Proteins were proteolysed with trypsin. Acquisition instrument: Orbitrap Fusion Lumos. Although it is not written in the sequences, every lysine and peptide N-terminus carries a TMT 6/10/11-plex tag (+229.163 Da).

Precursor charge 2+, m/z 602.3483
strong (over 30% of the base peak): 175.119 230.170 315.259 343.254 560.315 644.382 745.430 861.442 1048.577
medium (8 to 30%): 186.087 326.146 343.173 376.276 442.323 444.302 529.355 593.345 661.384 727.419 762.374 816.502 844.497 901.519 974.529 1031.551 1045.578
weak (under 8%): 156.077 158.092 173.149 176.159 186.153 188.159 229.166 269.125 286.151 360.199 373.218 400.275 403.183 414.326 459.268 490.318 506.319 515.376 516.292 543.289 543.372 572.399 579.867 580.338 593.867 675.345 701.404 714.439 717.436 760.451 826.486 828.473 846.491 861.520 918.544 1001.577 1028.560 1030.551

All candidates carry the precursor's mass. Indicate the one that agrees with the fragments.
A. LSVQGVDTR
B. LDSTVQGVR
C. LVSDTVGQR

LVSDTVGQR (C).

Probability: 99%
Assigned peaks:
y1-17	158.09
y1	175.12
GQ internal	186.09
tag ion	230.17
y2-17	286.15
a1	315.26
y3-17	343.17
b1	343.25
y3	360.20
VSDT internal	403.18
a2	414.33
b2	442.32
y4	459.27
b3	529.36
y5-17	543.29
y5	560.32
parent-18^2	593.35
b4	644.38
y6	675.35
a5	717.44
b5-18	727.42
b5	745.43
y7	762.37
a6	816.50
b6-18	826.49
b6	844.50
y8	861.44
b7	901.52